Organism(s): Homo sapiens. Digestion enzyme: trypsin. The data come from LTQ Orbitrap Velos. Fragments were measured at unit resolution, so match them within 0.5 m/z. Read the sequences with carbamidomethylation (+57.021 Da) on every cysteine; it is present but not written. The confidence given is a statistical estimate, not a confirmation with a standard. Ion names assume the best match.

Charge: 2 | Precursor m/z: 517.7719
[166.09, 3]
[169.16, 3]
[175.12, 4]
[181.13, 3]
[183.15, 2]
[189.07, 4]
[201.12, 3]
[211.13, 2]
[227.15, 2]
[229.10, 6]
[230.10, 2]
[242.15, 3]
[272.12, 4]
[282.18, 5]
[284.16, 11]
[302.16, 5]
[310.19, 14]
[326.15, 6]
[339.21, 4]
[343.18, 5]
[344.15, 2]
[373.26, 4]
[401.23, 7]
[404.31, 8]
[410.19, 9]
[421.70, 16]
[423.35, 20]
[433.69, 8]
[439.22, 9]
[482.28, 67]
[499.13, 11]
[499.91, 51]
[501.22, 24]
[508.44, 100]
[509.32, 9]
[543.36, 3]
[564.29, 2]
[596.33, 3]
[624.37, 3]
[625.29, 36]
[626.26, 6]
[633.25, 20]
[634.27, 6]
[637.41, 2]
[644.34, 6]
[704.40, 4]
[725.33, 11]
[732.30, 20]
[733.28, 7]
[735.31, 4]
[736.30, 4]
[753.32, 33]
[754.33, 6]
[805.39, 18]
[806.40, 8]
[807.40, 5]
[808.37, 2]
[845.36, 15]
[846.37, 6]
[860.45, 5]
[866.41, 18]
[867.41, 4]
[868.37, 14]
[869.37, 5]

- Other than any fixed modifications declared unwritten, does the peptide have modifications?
  Yes, specifically a heavy SILAC label on R8.

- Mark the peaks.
  y1 181.13, y2 310.19, y3 439.22, y4 625.29, y5 753.32, y6 866.41, y6^2+ 433.69, y7^2+ 482.28, b2 169.16, b3 282.18, b4 410.19, b5 596.33, b6 725.33, y5-H2O 735.31, prec-H2O^2+ 508.44, y4 isotope 626.26, y5 isotope 754.33, y6 isotope 867.41

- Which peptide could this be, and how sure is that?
  APIQWEER(+6.02)
Conf.: 99%
Competing matches: -

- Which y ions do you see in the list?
  y1, y2, y3, y4, y5, y6 and y7.

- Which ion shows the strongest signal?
  m/z 508.44 is identified as prec-H2O^2+, representing the whole peptide after loss of water.

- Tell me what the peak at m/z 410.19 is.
  Identity of m/z 410.19: b4 - the first 4 residues (APIQ), charge 1+.